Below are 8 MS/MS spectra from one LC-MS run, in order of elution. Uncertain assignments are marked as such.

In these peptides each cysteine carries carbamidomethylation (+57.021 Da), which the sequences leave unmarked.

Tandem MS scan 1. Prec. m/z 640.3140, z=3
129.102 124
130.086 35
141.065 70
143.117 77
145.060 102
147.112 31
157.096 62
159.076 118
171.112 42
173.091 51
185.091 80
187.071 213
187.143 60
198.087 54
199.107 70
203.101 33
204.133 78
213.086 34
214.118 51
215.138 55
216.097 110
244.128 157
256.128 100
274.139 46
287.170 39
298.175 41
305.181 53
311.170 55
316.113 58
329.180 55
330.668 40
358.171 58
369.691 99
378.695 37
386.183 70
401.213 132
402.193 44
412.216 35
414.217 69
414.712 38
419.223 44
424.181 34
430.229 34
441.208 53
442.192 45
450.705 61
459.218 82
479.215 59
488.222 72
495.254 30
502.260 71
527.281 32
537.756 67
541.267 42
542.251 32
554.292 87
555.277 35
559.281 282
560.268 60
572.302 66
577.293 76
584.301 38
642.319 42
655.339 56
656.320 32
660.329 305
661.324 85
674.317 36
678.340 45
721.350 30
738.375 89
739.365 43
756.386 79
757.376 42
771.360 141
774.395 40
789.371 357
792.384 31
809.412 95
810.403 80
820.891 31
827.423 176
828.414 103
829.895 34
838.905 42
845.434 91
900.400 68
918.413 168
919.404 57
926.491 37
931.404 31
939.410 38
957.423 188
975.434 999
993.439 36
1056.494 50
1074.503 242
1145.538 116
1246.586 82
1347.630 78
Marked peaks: nothing assigned
Suggested sequence: no peptide assigned

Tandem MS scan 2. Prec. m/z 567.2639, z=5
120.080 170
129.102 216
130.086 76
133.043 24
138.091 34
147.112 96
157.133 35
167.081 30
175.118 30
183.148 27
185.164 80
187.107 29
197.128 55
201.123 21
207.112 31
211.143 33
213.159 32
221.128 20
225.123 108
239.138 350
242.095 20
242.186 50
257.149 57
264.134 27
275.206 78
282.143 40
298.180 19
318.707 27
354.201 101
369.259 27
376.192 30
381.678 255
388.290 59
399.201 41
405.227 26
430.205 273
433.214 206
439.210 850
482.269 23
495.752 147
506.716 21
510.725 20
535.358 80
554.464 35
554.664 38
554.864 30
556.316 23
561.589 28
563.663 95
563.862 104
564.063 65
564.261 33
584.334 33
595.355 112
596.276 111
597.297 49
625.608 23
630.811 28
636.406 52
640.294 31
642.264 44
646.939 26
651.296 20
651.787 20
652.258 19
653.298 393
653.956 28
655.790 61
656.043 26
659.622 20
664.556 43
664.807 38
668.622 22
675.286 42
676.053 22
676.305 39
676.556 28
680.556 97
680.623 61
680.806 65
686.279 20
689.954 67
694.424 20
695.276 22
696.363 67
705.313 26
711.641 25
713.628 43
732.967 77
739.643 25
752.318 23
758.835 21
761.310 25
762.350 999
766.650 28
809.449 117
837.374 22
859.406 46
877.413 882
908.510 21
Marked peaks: 147.11 [y1], 275.21 [y2], 388.29 [y3], 535.36 [y4], 636.41 [y5], 318.71 [y5++], 758.84 [y12++], 642.26 [y15+++], 675.29 [y16+++], 713.63 [y17+++], 213.16 [b2], 369.26 [b3], 595.36 [b5], 298.18 [b5++], 694.42 [b6], 809.45 [b7], 405.23 [b7++], 908.51 [b8], 646.94 [b16+++], 689.95 [b17+++], 732.97 [b18+++], 766.65 [b19+++], 129.10 [y1-H2O], 130.09 [y1-NH3], 185.16 [a2], 554.46 [precursor-CH4SO^5], 563.66 [precursor-H2O^5], 563.86 [precursor-NH3^5], 120.08 [imm(F)], 133.04 [imm(C(cam))], 554.66 [precursor-CH4SO^5 M+1], 554.86 [precursor-CH4SO^5 M+2], 564.06 [precursor-NH3^5 M+1], 564.26 [precursor-NH3^5 M+2]
Suggested sequence: LVRPEVDVM[Oxidation]CTAFHDNEETFLKK with a calcium ion in place of two protons (+37.947 Da); the site is not settled
Conf.: 0.90

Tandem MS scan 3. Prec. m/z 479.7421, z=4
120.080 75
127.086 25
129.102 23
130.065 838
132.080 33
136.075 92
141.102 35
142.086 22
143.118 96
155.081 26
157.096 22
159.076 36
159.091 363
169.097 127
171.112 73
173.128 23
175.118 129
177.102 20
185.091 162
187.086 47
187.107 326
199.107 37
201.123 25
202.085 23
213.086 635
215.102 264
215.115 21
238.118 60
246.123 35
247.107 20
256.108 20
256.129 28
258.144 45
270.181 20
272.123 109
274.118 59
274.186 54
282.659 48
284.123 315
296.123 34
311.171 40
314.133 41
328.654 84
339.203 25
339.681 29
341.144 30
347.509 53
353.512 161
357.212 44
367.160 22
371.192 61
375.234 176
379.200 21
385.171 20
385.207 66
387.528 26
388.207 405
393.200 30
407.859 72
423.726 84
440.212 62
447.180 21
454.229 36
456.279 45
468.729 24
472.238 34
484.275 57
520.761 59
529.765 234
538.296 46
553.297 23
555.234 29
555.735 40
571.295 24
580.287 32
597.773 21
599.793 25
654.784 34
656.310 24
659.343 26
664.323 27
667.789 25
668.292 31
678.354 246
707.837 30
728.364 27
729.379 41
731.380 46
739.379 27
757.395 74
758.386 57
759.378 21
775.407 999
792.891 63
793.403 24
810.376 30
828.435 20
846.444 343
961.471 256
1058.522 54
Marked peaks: 175.12 [y1], 274.19 [y2], 375.23 [y3], 538.30 [y4], 311.17 [y5++], 678.35 [y6], 339.68 [y6++], 775.41 [y7], 388.21 [y7++], 846.44 [y8], 423.73 [y8++], 961.47 [y9], 1058.52 [y10], 529.77 [y10++], 580.29 [y11++], 215.10 [b2], 371.19 [b4], 484.28 [b5], 758.39 [y7-NH3], 379.20 [y7-H2O++], 828.44 [y8-H2O], 472.24 [y9-H2O++], 520.76 [y10-H2O++], 664.32 [y12-H2O++], 707.84 [y13-H2O++], 792.89 [y15-H2O++], 553.30 [b6-H2O], 739.38 [b7-H2O], 187.11 [a2], 456.28 [a5], 127.09 [PG-CO internal], 129.10 [VG-CO internal], 141.10 [AP-CO internal], 143.12 [GL-CO internal], 155.08 [PG internal], 157.10 [VG internal], 169.10 [AP internal], 171.11 [GL internal], 173.13 [LS-CO internal], 185.09 [PD-CO internal], 199.11 [TP internal], 201.12 [LS internal], 213.09 [PD internal], 238.12 [PGT[Dehydrated] internal], 246.12 [SW-CO internal], 247.11 [T[Dehydrated]Y internal], 256.11 [SW-H2O internal], 258.14 [GLS internal], 270.18 [VGL internal], 272.12 [DVG internal], 274.12 [SW internal], 284.12 [PDA internal], 296.12 [TPD-H2O internal], 314.13 [TPD internal], 341.14 [DAPG internal], 357.21 [VGLS internal], 385.17 [TPDA internal], 385.21 [DVGL internal], 136.08 [imm(Y)], 159.09 [imm(W)]
Suggested sequence: VDVGLSWTPDAPGT[Dehydrated]YTVR
Conf.: 0.90
Explained intensity: 75% | Cleavages seen: 14 of 17 | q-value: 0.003 | Stretches of unproven order: V1-D2, V3-G4, S6-W7

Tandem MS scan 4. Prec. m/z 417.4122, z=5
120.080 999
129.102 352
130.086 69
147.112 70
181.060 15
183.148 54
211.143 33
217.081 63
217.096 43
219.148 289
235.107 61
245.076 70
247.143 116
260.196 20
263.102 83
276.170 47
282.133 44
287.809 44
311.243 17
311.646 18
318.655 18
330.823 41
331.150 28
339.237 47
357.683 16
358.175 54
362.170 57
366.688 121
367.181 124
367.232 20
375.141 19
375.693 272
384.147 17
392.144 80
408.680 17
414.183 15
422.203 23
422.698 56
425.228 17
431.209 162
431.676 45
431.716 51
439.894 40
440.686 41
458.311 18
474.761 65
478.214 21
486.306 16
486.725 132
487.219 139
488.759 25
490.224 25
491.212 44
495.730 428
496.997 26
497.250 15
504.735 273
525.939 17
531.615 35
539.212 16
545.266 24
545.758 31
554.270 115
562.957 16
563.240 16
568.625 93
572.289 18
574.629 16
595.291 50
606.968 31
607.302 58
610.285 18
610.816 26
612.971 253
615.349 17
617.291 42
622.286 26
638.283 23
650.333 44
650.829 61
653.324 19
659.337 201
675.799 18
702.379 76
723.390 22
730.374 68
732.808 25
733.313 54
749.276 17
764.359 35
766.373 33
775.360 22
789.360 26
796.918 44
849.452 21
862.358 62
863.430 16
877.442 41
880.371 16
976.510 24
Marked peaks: nothing assigned
Suggested sequence: unassigned

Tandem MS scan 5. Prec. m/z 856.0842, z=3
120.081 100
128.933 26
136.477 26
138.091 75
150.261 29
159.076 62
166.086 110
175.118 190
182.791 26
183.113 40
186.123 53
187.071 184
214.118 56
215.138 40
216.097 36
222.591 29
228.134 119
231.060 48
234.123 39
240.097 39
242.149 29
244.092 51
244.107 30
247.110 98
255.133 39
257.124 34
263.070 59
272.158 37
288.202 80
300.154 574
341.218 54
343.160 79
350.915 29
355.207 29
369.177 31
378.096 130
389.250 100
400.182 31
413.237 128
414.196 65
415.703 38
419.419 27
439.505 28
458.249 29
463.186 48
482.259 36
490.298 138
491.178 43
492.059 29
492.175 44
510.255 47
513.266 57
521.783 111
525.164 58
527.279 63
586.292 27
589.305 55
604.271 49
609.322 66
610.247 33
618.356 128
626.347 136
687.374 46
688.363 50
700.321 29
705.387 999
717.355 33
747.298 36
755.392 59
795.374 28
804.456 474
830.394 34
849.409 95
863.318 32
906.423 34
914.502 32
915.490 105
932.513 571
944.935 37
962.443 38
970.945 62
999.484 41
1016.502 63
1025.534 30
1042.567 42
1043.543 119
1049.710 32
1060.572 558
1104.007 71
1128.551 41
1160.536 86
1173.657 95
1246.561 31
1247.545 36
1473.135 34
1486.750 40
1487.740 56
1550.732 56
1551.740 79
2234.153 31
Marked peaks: 175.12 [y1], 288.20 [y2], 389.25 [y3], 490.30 [y4], 618.36 [y5], 705.39 [y6], 804.46 [y7], 932.51 [y8], 1060.57 [y9], 1173.66 [y10], 1550.73 [y13], 849.41 [y14++], 906.42 [y15++], 970.95 [y16++], 187.07 [b2], 300.15 [b3], 413.24 [b4], 527.28 [b5], 626.35 [b6], 755.39 [b7], 1016.50 [b9], 1246.56 [b11], 186.12 [y3-H2O++], 687.37 [y6-H2O], 688.36 [y6-NH3], 914.50 [y8-H2O], 915.49 [y8-NH3], 458.25 [y8-NH3++], 1042.57 [y9-H2O], 1043.54 [y9-NH3], 521.78 [y9-H2O++], 1486.75 [y13-CH4SO], 962.44 [y16-NH3++], 510.26 [b5-NH3], 609.32 [b6-NH3], 999.48 [b9-NH3], 159.08 [a2], 272.16 [a3], 214.12 [NV internal], 215.14 [TL internal], 216.10 [SQ internal], 228.13 [LN internal], 231.06 [N[Deamidated]D internal], 242.15 [IQ internal], 244.09 [EN internal], 257.12 [QQ internal], 263.07 [DM[Oxidation] internal], 341.22 [ILN internal], 343.16 [NVE internal], 378.10 [N[Deamidated]DM[Oxidation] internal], 491.18 [N[Deamidated]DM[Oxidation]I internal], 525.16 [FN[Deamidated]DM[Oxidation] internal], 120.08 [imm(F)], 1551.74 [y13 M+1]
Suggested sequence: DAILNVENFN[Deamidated]DM[Oxidation]IQQVSQTTLR
Conf.: 0.95
Explained intensity: 78% | Cleavages seen: 19 of 21 | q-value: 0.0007 | Stretches of unproven order: D1-A2, N10-D11

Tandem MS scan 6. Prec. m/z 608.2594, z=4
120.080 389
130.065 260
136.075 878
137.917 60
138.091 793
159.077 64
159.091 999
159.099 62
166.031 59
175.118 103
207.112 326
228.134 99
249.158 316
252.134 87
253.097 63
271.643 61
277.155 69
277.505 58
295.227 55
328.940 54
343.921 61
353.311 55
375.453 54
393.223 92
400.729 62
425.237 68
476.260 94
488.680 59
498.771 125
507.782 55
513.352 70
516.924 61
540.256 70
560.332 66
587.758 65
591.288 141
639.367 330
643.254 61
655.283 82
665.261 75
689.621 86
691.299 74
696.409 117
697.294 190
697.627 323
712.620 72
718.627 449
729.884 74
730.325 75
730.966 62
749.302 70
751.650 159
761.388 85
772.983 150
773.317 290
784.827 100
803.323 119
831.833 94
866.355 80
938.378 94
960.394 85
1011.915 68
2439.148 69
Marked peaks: 175.12 [y1], 393.22 [y3], 540.26 [y4], 655.28 [y5], 749.30 [y13++], 784.83 [y14++], 866.36 [y15++], 960.39 [y17++], 277.16 [b2], 476.26 [y4-CH4SO], 591.29 [y5-CH4SO], 761.39 [y7-CH4SO], 249.16 [a2], 120.08 [imm(F)], 136.08 [imm(Y)]
Suggested sequence: IYSFSTYAFSSTPDGIDM[Oxidation]AFR and a calcium ion in place of two protons (+37.947 Da), position not fixed by the fragments
Conf.: 0.40
Next best: another sequence or form, probability 0.60

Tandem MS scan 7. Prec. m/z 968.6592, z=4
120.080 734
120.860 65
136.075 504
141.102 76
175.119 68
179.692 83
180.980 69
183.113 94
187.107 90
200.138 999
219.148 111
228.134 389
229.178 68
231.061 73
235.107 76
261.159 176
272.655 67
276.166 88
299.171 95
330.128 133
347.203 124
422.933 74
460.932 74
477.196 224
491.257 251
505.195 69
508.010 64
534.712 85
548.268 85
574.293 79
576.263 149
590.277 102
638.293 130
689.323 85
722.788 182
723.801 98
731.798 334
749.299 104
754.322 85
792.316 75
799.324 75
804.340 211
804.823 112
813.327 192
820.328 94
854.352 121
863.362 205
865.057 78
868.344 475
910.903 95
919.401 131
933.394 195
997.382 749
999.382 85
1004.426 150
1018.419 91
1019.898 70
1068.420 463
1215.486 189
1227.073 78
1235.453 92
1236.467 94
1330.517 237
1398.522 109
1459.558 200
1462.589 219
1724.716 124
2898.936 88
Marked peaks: 175.12 [y1], 276.17 [y2], 347.20 [y3], 491.26 [y5], 638.29 [y6], 868.34 [y8], 997.38 [y9], 1068.42 [y10], 534.71 [y10++], 1215.49 [y11], 1330.52 [y12], 1459.56 [y13], 228.13 [b2], 299.17 [b3], 1462.59 [b14], 731.80 [b14++], 813.33 [b15++], 1724.72 [b16], 919.40 [b17++], 574.29 [y6-CH4SO], 689.32 [y7-CH4SO], 804.34 [y8-CH4SO], 933.39 [y9-CH4SO], 1004.43 [y10-CH4SO], 722.79 [b14-H2O++], 804.82 [b15-NH3++], 854.35 [b16-NH3++], 200.14 [a2], 231.06 [DN[Deamidated] internal], 261.16 [IF internal], 330.13 [VDD internal], 477.20 [FVDD internal], 120.08 [imm(F)], 136.08 [imm(Y)]
Suggested sequence: NIADSKNDN[Deamidated]GTDSEYVIFVDDVEDFAEDDM[Oxidation]GSATR
Conf.: 0.80
Next best: NIADSKN[Deamidated]DNGTDSEYVIFVDDVEDFAEDDM[Oxidation]GSATR, probability 0.15
Localization is not certain.

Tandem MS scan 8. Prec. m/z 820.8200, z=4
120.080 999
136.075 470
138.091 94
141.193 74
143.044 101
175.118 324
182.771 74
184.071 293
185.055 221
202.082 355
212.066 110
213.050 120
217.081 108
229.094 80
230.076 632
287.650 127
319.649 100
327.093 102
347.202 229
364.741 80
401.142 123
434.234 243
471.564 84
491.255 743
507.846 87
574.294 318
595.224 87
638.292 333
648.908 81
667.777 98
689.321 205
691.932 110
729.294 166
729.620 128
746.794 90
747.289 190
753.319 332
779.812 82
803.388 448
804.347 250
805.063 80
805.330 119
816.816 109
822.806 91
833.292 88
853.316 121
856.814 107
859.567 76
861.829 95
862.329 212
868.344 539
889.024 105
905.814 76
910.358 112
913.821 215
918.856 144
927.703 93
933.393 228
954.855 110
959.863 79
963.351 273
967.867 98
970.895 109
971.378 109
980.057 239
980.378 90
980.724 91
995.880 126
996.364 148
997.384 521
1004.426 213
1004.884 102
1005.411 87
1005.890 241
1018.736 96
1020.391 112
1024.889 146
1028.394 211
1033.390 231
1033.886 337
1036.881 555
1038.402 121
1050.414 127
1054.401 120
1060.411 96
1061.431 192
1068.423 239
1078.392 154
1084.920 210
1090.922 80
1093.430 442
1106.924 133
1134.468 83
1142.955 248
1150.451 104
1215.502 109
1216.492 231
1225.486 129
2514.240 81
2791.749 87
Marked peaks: 175.12 [y1], 347.20 [y3], 434.23 [y4], 491.26 [y5], 638.29 [y6], 319.65 [y6++], 753.32 [y7], 868.34 [y8], 997.38 [y9], 1068.42 [y10], 1215.50 [y11], 779.81 [y14++], 913.82 [y16++], 963.35 [y17++], 1036.88 [y18++], 1093.43 [y19++], 1142.96 [y20++], 230.08 [b2], 401.14 [b4], 833.29 [b8], 996.36 [b9], 574.29 [y6-CH4SO], 287.65 [y6-CH4SO++], 689.32 [y7-CH4SO], 804.35 [y8-CH4SO], 933.39 [y9-CH4SO], 1004.43 [y10-CH4SO], 1050.41 [y10-H2O], 1004.88 [y18-CH4SO++], 1061.43 [y19-CH4SO++], 1084.92 [y19-NH3++], 212.07 [b2-H2O], 213.05 [b2-NH3], 327.09 [b3-NH3], 1078.39 [b10-NH3], 202.08 [a2], 217.08 [TD internal], 120.08 [imm(F)], 136.08 [imm(Y)]
Suggested sequence: NDNGTDSEYVIFVDDVEDFAEDDM[Oxidation]GSATR with a calcium ion in place of two protons (+37.947 Da); the site is not settled
Conf.: 0.90

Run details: The sample was taken from Nitrososphaera viennensis EN76. Experimental condition: strain: EN76; material: membrane protein complex (ammonia monooxygenase band); treatment: DSSO cross-linking; medium: freshwater medium with ammonium chloride and pyruvate, continuous culture; extract: DDM membrane extract, BN-PAGE band 7. The enzyme used for digestion was trypsin. The fragmentation method was HCD, and the measurements were made on Q Exactive HF.